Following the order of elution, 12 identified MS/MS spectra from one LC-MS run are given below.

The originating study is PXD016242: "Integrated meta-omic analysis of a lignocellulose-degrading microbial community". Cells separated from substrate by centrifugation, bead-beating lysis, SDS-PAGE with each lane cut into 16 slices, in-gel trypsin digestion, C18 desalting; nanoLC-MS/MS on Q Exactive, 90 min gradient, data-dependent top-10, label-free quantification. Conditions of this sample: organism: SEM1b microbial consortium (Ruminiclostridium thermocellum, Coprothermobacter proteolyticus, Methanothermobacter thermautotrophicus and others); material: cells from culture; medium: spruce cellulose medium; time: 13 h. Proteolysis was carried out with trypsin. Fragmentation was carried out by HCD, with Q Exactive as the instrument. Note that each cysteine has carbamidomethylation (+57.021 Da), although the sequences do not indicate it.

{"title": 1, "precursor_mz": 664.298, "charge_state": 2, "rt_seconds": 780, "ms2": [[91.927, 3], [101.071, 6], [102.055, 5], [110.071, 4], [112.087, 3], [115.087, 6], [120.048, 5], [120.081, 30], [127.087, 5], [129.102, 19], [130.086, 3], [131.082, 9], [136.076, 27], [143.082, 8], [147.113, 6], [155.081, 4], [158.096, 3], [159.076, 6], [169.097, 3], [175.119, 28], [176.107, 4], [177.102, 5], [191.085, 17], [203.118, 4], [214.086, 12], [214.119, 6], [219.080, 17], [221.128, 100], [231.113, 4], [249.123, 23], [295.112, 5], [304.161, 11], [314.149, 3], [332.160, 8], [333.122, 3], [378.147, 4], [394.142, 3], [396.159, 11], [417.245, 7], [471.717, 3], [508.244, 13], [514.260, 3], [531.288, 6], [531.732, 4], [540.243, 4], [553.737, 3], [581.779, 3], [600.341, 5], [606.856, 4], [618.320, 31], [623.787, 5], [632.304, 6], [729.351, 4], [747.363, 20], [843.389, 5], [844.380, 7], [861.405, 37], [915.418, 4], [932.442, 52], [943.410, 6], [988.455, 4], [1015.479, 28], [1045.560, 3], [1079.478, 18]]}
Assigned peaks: immonium E = 102.055; immonium R-NH3 = 112.087; immonium F = 120.081; y1 = 175.119; internal M(ox)A-CO = 191.085; internal M(ox)A = 219.080; a2 = 221.128; b2-H2O = 231.113; b2 = 249.123; internal FM(ox) = 295.112; y2 = 304.161; b3-CH4SO = 332.160; internal M(ox)AN = 333.122; b3-H2O = 378.147; b3 = 396.159; y3 = 417.245; y9-CH4SO^2 = 508.244; y4-NH3 = 514.260; y4 = 531.288; y9-NH3^2 = 531.732; y9^2 = 540.243; y5 = 618.320; precursor-CH4SO^2 = 632.304; y6-H2O = 729.351; y6 = 747.363; y7-H2O = 843.389; y7-NH3 = 844.380; y7 = 861.405; y8-NH3 = 915.418; y8 = 932.442; y9-CH4SO = 1015.479; y9 = 1079.478
Sequences that fit:
  TFM(ox)ANESNIER 90%
Molecular formula: C54H86N16O21S
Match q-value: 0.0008
Source protein: Large ribosomal subunit protein uL13 (rplM, L7VLE0)
Protein's organism: Thermoclostridium stercorarium
Precursor neutral mass: 1326.581 Da
Order not fixed by the main ion series: T1-F2

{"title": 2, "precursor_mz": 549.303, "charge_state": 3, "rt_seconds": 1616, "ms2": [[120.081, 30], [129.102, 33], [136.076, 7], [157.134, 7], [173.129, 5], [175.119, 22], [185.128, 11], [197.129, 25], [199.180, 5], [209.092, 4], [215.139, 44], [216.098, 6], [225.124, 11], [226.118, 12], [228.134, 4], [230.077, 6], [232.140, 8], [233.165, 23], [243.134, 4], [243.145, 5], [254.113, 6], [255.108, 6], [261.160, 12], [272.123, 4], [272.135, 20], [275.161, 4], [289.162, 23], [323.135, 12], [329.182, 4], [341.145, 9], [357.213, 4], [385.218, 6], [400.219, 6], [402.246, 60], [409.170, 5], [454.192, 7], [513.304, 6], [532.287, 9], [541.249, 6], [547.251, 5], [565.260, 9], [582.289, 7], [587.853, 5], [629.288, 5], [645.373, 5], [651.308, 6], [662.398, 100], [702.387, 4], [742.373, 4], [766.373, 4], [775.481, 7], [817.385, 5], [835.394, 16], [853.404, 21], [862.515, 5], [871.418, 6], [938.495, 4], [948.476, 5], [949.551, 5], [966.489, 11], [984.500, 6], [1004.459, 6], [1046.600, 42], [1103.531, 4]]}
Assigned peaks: immonium F = 120.081; y1 = 175.119; a2 = 215.139; b2-H2O = 225.124; internal LN = 228.134; internal DN = 230.077; internal IF-CO = 233.165; b2 = 243.134; internal NK = 243.145; internal PSS-H2O = 254.113; internal IF = 261.160; internal PSS = 272.123; y2-NH3 = 272.135; y4^2 = 275.161; y2 = 289.162; y3-NH3 = 385.218; internal KPSS = 400.219; y3 = 402.246; b4-H2O = 454.192; y4-NH3 = 532.287; b5-H2O = 582.289; y10^2 = 587.853; y5-NH3 = 645.373; y5 = 662.398; y12^2 = 702.387; b7-H2O = 766.373; y6 = 775.481; b8-H2O = 853.404; y7 = 862.515; b8 = 871.418; y8 = 949.551; b9-H2O = 966.489; b9 = 984.500; y9 = 1046.600
Sequences that fit:
  ELDNKPSSIIFLNR 99%
Molecular formula: C73H120N20O23
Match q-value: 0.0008
Source protein: UPF0033 domain-containing protein (COPRO5265_0211, B5Y733)
Protein's organism: Coprothermobacter proteolyticus
Precursor neutral mass: 1644.887 Da
Order not fixed by the main ion series: E1-L2, D3-N4

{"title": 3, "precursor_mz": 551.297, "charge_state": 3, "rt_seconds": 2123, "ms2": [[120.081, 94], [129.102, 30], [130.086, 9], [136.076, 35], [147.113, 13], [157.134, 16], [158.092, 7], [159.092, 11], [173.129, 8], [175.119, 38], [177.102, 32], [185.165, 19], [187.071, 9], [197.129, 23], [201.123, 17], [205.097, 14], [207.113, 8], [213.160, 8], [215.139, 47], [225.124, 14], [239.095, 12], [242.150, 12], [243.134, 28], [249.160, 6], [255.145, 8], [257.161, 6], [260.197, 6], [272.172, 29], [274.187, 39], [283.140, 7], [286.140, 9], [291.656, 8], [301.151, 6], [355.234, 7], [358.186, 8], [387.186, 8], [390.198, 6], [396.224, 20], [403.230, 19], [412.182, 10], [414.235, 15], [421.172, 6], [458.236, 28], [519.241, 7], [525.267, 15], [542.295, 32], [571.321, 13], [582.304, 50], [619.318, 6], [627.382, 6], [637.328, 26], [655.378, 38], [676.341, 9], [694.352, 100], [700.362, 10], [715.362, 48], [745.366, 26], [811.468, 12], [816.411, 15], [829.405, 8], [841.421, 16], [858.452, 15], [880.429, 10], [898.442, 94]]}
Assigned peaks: immonium F = 120.081; y1-NH3 = 158.092; y1 = 175.119; internal GF-CO = 177.102; internal LV-CO = 185.165; internal GF = 205.097; internal LV = 213.160; internal IQ = 242.150; y2-NH3 = 257.161; y2 = 274.187; b3-H2O = 283.140; b3 = 301.151; internal IQL = 355.234; b4-H2O = 396.224; y3 = 403.230; b4 = 414.235; internal GSFE = 421.172; b5-NH3 = 525.267; b5 = 542.295; y5-H2O = 619.318; a6 = 627.382; y5 = 637.328; b6 = 655.378; y6-H2O = 676.341; y6 = 694.352; b8 = 811.468; y7 = 841.421; y8-H2O = 880.429; y8 = 898.442
Sequences that fit:
  GDKIQLVGFGSFEVR 99%
Molecular formula: C75H118N20O22
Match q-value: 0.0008
Source protein: Histone family protein DNA-binding protein (Cthe_2657, A3DIS7)
Protein's organism: Acetivibrio thermocellus
Precursor neutral mass: 1650.869 Da
Order not fixed by the main ion series: G1-K3, S11-F12

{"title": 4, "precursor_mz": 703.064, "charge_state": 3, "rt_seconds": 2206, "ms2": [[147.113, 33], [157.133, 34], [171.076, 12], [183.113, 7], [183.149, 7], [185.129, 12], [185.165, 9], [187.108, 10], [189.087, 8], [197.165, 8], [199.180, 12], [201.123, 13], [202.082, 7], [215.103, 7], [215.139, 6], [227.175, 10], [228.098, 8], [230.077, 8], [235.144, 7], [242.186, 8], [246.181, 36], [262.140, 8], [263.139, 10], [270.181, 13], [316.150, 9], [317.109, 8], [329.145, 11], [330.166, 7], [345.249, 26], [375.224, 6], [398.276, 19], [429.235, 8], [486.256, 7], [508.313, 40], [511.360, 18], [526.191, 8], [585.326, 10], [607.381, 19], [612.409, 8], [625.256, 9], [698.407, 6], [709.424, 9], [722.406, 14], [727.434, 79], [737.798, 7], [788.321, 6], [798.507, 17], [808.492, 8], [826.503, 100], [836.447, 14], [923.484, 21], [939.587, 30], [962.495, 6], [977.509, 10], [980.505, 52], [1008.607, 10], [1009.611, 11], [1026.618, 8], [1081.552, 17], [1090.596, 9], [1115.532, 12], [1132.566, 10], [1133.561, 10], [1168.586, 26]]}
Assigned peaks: y1 = 147.113; internal ST-H2O = 171.076; internal LS-H2O = 183.113; internal DV-CO = 187.108; internal ST = 189.087; internal LS = 201.123; internal SN = 202.082; internal DV = 215.103; internal LT = 215.139; internal ND = 230.077; internal VY-CO = 235.144; b2 = 242.186; y2 = 246.181; internal VY = 263.139; internal LGV = 270.181; internal TDV = 316.150; internal SND = 317.109; internal NDV = 329.145; internal LTD = 330.166; y3 = 345.249; b4 = 398.276; internal VLTD = 429.235; y4 = 508.313; b5 = 511.360; y5 = 607.381; b6 = 612.409; b7-H2O = 709.424; y6 = 722.406; b7 = 727.434; a8 = 798.507; b8-H2O = 808.492; b8 = 826.503; y7 = 836.447; y8 = 923.484; b9 = 939.587; y9-H2O = 962.495; y9 = 980.505; b10-H2O = 1008.607; b10-H2O 13C = 1009.611; b10 = 1026.618; y10 = 1081.552; y11 = 1168.586
Sequences that fit:
  KLGVLTDVLSTGSNDVYVVK 99%
Molecular formula: C94H159N23O31
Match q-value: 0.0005
Source protein: Ribosome maturation factor RimM (rimM, A3DDH3)
Protein's organism: Acetivibrio thermocellus
Precursor neutral mass: 2106.170 Da
Order not fixed by the main ion series: K1-L2, G3-V4

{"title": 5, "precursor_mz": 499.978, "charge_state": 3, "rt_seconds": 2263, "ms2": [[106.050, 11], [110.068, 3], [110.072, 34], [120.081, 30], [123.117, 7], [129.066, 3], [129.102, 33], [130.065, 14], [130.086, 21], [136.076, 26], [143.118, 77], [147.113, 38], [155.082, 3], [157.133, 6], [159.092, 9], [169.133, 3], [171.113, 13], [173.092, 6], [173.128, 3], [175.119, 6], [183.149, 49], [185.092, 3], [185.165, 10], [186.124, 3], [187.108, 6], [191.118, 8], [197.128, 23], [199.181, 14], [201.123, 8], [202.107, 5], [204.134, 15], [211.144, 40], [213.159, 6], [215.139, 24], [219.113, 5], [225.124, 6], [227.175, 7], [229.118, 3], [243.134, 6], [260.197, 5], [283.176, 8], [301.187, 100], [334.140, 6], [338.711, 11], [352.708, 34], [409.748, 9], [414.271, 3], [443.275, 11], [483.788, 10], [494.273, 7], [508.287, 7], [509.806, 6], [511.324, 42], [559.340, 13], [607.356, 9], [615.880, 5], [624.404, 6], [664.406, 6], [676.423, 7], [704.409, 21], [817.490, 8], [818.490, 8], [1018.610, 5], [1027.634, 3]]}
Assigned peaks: immonium H = 110.072; y1-H2O = 129.102; y1-NH3 = 130.086; a2 = 143.118; y1 = 147.113; internal PG = 155.082; b2 = 171.113; internal SL-CO = 173.128; internal IP-CO = 183.149; internal LV-CO = 185.165; y2-H2O = 186.124; y2-NH3 = 187.108; internal SL = 201.123; y2 = 204.134; internal IP = 211.144; internal LV = 213.159; y3-H2O = 283.176; y3 = 301.187; y8^2 = 409.748; y4 = 414.271; y13^3 = 443.275; y10^2 = 509.806; y5 = 511.324; y11^2 = 559.340; y12^2 = 615.880; y6 = 624.404; y13^2 = 664.406; y8 = 818.490; y10 = 1018.610
Sequences that fit:
  GIPLVSLGHIPLPGK 99%
Molecular formula: C71H120N18O17
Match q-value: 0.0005
Source protein: Adenine/guanine phosphoribosyltransferase-like protein (Cst_c18650, L7VPW0)
Protein's organism: Thermoclostridium stercorarium
Precursor neutral mass: 1496.912 Da
Order not fixed by the main ion series: G1-I2, S6-L7, G8-H9

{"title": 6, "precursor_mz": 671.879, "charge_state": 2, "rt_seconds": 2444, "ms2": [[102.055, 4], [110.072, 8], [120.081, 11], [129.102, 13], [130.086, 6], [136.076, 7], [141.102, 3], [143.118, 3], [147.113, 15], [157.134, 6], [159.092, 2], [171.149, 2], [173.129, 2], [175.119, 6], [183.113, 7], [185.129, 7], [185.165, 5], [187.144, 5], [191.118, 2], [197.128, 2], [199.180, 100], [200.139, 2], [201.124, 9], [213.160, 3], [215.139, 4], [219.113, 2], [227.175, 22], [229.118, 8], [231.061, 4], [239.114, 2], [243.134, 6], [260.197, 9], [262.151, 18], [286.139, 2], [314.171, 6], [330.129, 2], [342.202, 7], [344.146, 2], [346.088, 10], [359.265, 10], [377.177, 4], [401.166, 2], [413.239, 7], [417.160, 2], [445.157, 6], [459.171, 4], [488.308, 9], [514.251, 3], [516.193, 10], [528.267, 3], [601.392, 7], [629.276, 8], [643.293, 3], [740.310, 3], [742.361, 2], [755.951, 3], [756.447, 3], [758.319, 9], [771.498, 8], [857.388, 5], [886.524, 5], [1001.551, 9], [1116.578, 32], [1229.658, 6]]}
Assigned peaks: immonium E = 102.055; y1-H2O = 129.102; y1-NH3 = 130.086; y1 = 147.113; internal AL-CO = 157.134; internal AL = 185.129; internal VI-CO = 185.165; a2 = 199.180; internal LD-CO = 201.124; internal VI = 213.160; internal LE-CO = 215.139; b2 = 227.175; internal LD = 229.118; internal DD = 231.061; internal LE = 243.134; y2 = 260.197; internal DVA = 286.139; internal ALE = 314.171; internal DDV = 330.129; b3 = 342.202; internal LDD = 344.146; internal DDD = 346.088; y3 = 359.265; internal DDVA = 401.166; internal VALE = 413.239; internal DDDV = 445.157; internal LDDD = 459.171; y4 = 488.308; y5 = 601.392; b7 = 742.361; y7 = 771.498; y8 = 886.524; y9 = 1001.551; y10 = 1116.578; y11 = 1229.658
Sequences that fit:
  LLDDDVALEVIK 99%
Molecular formula: C60H103N13O21
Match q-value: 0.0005
Source protein: Conserved protein (MTH_1006, O27087)
Protein's organism: Methanothermobacter thermautotrophicus
Precursor neutral mass: 1341.743 Da
Order not fixed by the main ion series: V6-A7

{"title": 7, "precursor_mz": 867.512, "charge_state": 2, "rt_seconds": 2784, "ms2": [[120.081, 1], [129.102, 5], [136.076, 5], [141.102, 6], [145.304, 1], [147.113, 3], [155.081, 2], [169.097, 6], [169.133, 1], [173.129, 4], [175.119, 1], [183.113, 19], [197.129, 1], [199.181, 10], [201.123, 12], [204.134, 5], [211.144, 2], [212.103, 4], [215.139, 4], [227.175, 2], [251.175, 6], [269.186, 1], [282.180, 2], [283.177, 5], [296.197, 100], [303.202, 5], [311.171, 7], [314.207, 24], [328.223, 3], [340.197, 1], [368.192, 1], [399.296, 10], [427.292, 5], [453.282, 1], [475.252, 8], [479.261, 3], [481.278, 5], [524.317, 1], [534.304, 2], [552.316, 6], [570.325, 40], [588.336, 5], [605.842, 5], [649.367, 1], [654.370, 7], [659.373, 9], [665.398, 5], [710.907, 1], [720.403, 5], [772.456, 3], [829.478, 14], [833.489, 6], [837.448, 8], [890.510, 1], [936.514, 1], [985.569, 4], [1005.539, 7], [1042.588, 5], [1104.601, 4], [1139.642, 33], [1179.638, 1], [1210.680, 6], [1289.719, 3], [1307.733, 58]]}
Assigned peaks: y1-H2O = 129.102; internal PA-CO = 141.102; y1 = 147.113; internal PG = 155.081; internal PA = 169.097; a2 = 173.129; b2-H2O = 183.113; internal TL-H2O = 197.129; internal LI-CO = 199.181; b2 = 201.123; y2 = 204.134; internal IP = 211.144; internal PGG = 212.103; internal TL = 215.139; internal LI = 227.175; internal IPA = 282.180; b3-H2O = 296.197; y3 = 303.202; internal PGGV = 311.171; b3 = 314.207; internal TLI = 328.223; internal PGGVG = 368.192; a4 = 399.296; b4 = 427.292; y5 = 475.252; internal PAPGGV = 479.261; internal PGGVGL = 481.278; y13^2 = 570.325; y6 = 588.336; y14^2 = 605.842; y15^2 = 654.370; y7 = 659.373; y16^2 = 710.907; y8 = 772.456; y9 = 829.478; y11 = 985.569; y12 = 1042.588; y13 = 1139.642; y14 = 1210.680; y15-H2O = 1289.719; y15 = 1307.733
Sequences that fit:
  VTLIPAPGGVGLAIGDVGK 99%
Molecular formula: C79H136N20O23
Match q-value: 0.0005
Source protein: Small ribosomal subunit protein uS5 (rps5, O26131)
Protein's organism: Methanothermobacter thermautotrophicus
Precursor neutral mass: 1733.009 Da
Order not fixed by the main ion series: V1-T2, G9-V10, G15-D16

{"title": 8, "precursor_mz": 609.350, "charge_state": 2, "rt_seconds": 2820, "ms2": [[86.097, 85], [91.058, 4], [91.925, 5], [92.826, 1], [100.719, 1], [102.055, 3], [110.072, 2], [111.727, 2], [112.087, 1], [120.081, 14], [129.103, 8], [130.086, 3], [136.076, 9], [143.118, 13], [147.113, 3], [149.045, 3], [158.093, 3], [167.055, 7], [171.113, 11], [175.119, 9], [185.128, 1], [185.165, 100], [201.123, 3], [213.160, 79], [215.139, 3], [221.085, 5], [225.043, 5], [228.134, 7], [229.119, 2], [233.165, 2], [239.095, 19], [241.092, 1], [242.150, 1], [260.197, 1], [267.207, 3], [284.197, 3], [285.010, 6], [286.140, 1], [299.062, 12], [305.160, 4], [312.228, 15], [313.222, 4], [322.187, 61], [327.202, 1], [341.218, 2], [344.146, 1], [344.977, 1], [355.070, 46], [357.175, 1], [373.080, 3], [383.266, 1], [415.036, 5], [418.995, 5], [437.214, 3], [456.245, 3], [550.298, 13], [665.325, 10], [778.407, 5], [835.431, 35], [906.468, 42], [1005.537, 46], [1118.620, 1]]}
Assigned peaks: immonium L/I = 86.097; immonium R-NH3 = 112.087; immonium F = 120.081; internal VA-CO = 143.118; y1-NH3 = 158.093; internal VA = 171.113; y1 = 175.119; a2 = 185.165; internal LD-CO = 201.123; b2 = 213.160; internal VAG = 228.134; internal LD = 229.119; internal AGL = 242.150; internal IVA = 284.197; internal GLD = 286.140; y2-NH3 = 305.160; b3 = 312.228; y2 = 322.187; internal IVAG = 341.218; internal DLD = 344.146; internal AGLD = 357.175; b4 = 383.266; y3 = 437.214; y4 = 550.298; y5 = 665.325; y6 = 778.407; y7 = 835.431; y8 = 906.468; y9 = 1005.537; y10 = 1118.620
Sequences that fit:
  VIVAGLDLDFR 99%
Molecular formula: C56H92N14O16
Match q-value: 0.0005
Source protein: Thymidine kinase (tdk, B5Y8S5)
Protein's organism: Coprothermobacter proteolyticus
Precursor neutral mass: 1216.685 Da
Order not fixed by the main ion series: none

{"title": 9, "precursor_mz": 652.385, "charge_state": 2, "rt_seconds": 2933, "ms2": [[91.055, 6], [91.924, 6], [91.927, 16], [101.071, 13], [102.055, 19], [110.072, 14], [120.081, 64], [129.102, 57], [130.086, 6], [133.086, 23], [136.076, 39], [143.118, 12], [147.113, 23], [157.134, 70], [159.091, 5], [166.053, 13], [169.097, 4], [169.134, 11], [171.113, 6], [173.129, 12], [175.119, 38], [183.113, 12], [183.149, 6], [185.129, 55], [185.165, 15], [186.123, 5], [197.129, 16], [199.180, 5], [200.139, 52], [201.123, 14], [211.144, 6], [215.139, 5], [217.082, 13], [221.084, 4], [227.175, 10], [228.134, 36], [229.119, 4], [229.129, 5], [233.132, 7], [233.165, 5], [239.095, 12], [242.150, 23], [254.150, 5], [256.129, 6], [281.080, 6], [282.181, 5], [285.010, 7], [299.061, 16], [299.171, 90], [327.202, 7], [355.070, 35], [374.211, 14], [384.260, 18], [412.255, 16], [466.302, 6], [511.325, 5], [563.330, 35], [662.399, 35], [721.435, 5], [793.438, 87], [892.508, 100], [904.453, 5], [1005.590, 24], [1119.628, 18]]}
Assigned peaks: immonium F = 120.081; a2 = 157.134; y1 = 175.119; b2 = 185.129; internal LN-CO = 200.139; internal LN = 228.134; y2-NH3 = 229.129; b3 = 299.171; internal NIV = 327.202; a4 = 384.260; b4 = 412.255; b5 = 511.325; y5 = 563.330; y6 = 662.399; y7 = 793.438; y8 = 892.508; y9 = 1005.590; y10 = 1119.628
Sequences that fit:
  ALNIVMVGFLAR 99%
Molecular formula: C60H102N16O14S
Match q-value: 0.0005
Source protein: Indolepyruvate oxidoreductase subunit IorB (iorB, L7VMD1)
Protein's organism: Thermoclostridium stercorarium
Precursor neutral mass: 1302.755 Da
Order not fixed by the main ion series: A1-L2, G8-A11

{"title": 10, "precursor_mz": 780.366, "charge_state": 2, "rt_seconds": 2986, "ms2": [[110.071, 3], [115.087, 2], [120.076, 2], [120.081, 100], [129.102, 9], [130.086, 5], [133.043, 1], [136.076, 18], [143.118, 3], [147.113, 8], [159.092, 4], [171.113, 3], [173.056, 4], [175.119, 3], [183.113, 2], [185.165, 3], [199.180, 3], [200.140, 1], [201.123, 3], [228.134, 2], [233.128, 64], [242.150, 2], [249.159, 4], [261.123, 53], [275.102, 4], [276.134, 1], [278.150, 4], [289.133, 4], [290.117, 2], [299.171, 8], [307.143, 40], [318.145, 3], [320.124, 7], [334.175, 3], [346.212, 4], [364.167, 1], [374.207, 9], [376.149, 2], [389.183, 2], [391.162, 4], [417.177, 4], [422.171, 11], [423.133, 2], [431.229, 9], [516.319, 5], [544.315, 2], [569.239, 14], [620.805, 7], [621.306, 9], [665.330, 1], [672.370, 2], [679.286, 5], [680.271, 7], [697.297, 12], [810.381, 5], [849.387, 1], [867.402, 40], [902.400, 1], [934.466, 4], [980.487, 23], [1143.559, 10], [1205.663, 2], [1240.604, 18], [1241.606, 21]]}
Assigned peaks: immonium F = 120.081; y1-H2O = 129.102; y1-NH3 = 130.086; immonium C(cam) = 133.043; immonium Y = 136.076; internal IG-CO = 143.118; y1 = 147.113; internal IG = 171.113; b2 = 173.056; internal PY-CO = 233.128; internal IQ = 242.150; internal PY = 261.123; internal QF = 276.134; y2-H2O = 289.133; y2-NH3 = 290.117; internal GIQ = 299.171; y2 = 307.143; b3 = 320.124; internal YIG = 334.175; internal PYI = 374.207; a4 = 389.183; internal QFD = 391.162; b4 = 417.177; y3 = 422.171; internal FDC = 423.133; internal PYIG = 431.229; internal PYIGI = 544.315; y4 = 569.239; y10^2 = 620.805; y10^2 13C = 621.306; internal PYIGIQ = 672.370; y5-H2O = 679.286; y5-NH3 = 680.271; y5 = 697.297; y6 = 810.381; y7-H2O = 849.387; y7 = 867.402; y8 = 980.487; y9 = 1143.559; y10 = 1240.604; y10 13C = 1241.606
Sequences that fit:
  DGFPYIGIQFDCK 99%
Molecular formula: C72H102N16O21S
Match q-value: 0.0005
Source protein: DUF6985 domain-containing protein (Cthe_2046, A3DH24)
Protein's organism: Acetivibrio thermocellus
Precursor neutral mass: 1558.717 Da
Order not fixed by the main ion series: D1-G2

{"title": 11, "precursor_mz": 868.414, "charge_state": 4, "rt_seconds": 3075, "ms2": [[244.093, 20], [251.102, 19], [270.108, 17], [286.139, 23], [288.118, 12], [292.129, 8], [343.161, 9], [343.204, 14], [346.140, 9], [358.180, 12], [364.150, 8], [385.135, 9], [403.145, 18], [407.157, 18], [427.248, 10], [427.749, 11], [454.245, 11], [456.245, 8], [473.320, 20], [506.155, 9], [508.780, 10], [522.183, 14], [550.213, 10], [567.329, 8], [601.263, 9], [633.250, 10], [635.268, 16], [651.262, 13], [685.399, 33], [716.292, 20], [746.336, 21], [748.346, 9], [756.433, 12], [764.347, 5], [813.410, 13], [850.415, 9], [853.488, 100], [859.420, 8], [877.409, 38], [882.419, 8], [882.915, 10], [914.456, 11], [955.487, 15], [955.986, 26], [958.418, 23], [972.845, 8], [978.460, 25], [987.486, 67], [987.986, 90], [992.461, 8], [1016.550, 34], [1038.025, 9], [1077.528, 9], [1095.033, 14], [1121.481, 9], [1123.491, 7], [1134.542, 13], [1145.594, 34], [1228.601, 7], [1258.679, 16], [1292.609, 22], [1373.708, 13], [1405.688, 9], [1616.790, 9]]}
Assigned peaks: internal QD = 244.093; b3-H2O = 270.108; internal DAV = 286.139; b3 = 288.118; internal YQ = 292.129; internal QDV = 343.161; y6^2 = 343.204; internal DFT-H2O = 346.140; internal PLM(ox) = 358.180; internal DFT = 364.150; b4-H2O = 385.135; b4 = 403.145; internal DYQ = 407.157; y8^2 = 427.248; y4 = 473.320; internal M(ox)NED = 506.155; y9^2 = 508.780; internal DYQD = 522.183; b5 = 550.213; internal PLM(ox)NE = 601.263; b6-H2O = 633.250; b6 = 651.262; y6 = 685.399; internal PLM(ox)NED = 716.292; b7-H2O = 746.336; y7 = 756.433; b7 = 764.347; y15-CH4SO^2 = 850.415; y8 = 853.488; b8-H2O = 859.420; y15^2 = 882.419; y15^2 13C = 882.915; y17-CH4SO^2 = 955.487; y17-CH4SO^2 13C = 955.986; y17^2 = 987.486; y17^2 13C = 987.986; b9 = 992.461; y9 = 1016.550; y10 = 1145.594; y11 = 1258.679; y12 = 1373.708; y14 = 1616.790
Sequences that fit:
  DTADFTLLDYQDVPLM(ox)NEDIEYPAPDAVKR 99%
Molecular formula: C153H232N36O54S
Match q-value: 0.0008
Source protein: NADPH-dependent FMN reductase (Cthe_1473, A3DFH3)
Protein's organism: Acetivibrio thermocellus
Precursor neutral mass: 3469.627 Da
Order not fixed by the main ion series: D1-A3, L8-D9, Y10-V13, P14-L15, N17-E18, P25-D26, A27-R30

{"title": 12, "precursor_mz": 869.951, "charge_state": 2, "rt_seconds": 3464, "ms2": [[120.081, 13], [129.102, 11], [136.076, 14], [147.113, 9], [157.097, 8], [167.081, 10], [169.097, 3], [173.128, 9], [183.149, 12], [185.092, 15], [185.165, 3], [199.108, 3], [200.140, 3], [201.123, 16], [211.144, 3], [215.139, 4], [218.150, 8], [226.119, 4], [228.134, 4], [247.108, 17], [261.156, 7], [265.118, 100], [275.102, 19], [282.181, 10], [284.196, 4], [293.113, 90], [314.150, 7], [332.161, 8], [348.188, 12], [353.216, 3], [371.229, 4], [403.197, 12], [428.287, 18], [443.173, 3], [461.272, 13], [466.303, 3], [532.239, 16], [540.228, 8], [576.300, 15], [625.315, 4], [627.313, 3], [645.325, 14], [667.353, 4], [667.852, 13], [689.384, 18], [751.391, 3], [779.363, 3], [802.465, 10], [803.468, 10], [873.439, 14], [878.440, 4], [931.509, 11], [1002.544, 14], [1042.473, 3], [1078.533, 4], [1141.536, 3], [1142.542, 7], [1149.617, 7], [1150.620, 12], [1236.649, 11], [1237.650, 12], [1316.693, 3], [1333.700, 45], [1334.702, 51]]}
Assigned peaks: immonium F = 120.081; y1-H2O = 129.102; immonium Y = 136.076; y1 = 147.113; internal PS-CO = 157.097; internal PS-H2O = 167.081; internal IS-CO = 173.128; internal IP-CO = 183.149; internal PS = 185.092; internal IS = 201.123; internal IP = 211.144; y2 = 261.156; a2 = 265.118; b2-H2O = 275.102; b2 = 293.113; internal PSF-H2O = 314.150; internal PSF = 332.161; y3 = 348.188; internal PSFA = 403.197; y4 = 461.272; internal PSFAE = 532.239; y5 = 576.300; internal PSFAEL = 645.325; y12^2 = 667.353; y6 = 689.384; y7 = 802.465; y7 13C = 803.468; y8 = 931.509; y9 = 1002.544; y10 = 1149.617; y11 = 1236.649; y11 13C = 1237.650; y12 = 1333.700; y12 13C = 1334.702
Sequences that fit:
  EYIPSFAELLDISNK 99%
Molecular formula: C80H123N17O26
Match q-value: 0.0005
Source protein: Uncharacterized protein (Cthe_2572, A3DIJ3)
Protein's organism: Acetivibrio thermocellus
Precursor neutral mass: 1737.887 Da
Order not fixed by the main ion series: E1-Y2